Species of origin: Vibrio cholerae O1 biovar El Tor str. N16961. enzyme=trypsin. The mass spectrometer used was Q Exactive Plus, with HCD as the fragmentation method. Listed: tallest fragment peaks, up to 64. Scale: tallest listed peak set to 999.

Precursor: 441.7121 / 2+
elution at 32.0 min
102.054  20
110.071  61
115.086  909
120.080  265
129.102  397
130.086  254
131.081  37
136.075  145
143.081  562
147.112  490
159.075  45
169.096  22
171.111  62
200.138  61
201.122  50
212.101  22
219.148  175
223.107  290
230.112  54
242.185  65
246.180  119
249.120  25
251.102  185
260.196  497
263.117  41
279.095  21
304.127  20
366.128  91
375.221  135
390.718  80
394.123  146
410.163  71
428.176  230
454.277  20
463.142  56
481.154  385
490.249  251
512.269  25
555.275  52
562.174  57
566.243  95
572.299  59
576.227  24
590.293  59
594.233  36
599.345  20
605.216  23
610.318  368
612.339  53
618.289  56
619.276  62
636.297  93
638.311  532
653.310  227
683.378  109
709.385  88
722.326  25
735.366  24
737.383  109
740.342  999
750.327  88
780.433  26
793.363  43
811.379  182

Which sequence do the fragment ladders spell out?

Neutral mass 881.410 Da (precursor m/z 441.7121, 2+).

y ions, from the C-terminus, starting at water plus a proton (19.018):
y1 147.112: +128.094 = K
y2 260.196: +113.084 = L/I
y3 375.221: +115.025 = D
y4 490.249: +115.028 = D
y5 653.310: +163.061 = Y
y6 740.342: +87.032 = S
y7 811.379: +71.037 = A
Last y ion to whole peptide (MH+): 71.04 = A

From the N-terminus, the b series, with one proton (1.007) as its origin:
b2 143.081: +142.074 = maybe A + A
b3 230.112: +87.031 = S

The peptide comes out as AASYDDIK, calculated mass 881.413 Da. Telling L from I takes more than these masses.

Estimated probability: 0.99
Explained peaks: 115.086 = a2 | 129.102 = y1-H2O | 130.086 = y1-NH3 | 131.081 = internal AS-CO | 136.075 = Y immonium | 143.081 = b2 | 147.112 = y1 | 159.075 = internal AS | 212.101 = b3-H2O | 223.107 = internal SY-CO | 230.112 = b3 | 242.185 = y2-H2O | 251.102 = internal SY | 260.196 = y2 | 279.095 = internal YD | 366.128 = internal SYD | 375.221 = y3 | 394.123 = internal YDD | 481.154 = internal SYDD | 490.249 = y4 | 605.216 = b6-H2O | 653.310 = y5 | 722.326 = y6-H2O | 740.342 = y6 | 793.363 = y7-H2O | 811.379 = y7